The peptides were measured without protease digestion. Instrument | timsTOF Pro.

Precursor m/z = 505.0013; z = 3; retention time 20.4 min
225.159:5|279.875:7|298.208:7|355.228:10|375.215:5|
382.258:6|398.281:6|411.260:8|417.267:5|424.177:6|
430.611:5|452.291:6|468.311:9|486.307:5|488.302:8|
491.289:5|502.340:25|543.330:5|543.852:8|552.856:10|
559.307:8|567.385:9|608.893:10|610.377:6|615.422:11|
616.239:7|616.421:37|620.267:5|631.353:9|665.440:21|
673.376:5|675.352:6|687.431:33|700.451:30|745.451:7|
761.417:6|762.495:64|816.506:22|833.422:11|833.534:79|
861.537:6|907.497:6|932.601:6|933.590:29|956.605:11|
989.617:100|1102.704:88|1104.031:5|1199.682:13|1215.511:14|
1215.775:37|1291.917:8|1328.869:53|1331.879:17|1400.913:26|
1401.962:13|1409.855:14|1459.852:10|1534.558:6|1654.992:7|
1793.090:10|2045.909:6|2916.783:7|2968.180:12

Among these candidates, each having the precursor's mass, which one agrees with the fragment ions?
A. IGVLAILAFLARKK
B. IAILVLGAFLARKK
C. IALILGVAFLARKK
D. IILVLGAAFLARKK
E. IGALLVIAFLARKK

Pick C, IALILGVAFLARKK. Matched b and y ion counts: 7 for A, 10 for B, 12 for C, 6 for D and 9 for E.

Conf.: 99%
Peak annotations: 989.617 -> y9, 1102.704 -> y10, 833.534 -> y7, 762.495 -> y6, 1328.869 -> y12, 1215.775 -> y11, 700.451 -> y13²⁺, 502.340 -> y4, 816.506 -> y7-NH3, 615.422 -> y5, 745.451 -> y6-NH3, 298.208 -> b3, 932.601 -> y8, 417.267 -> y7²⁺, 543.330 -> y10-NH3²⁺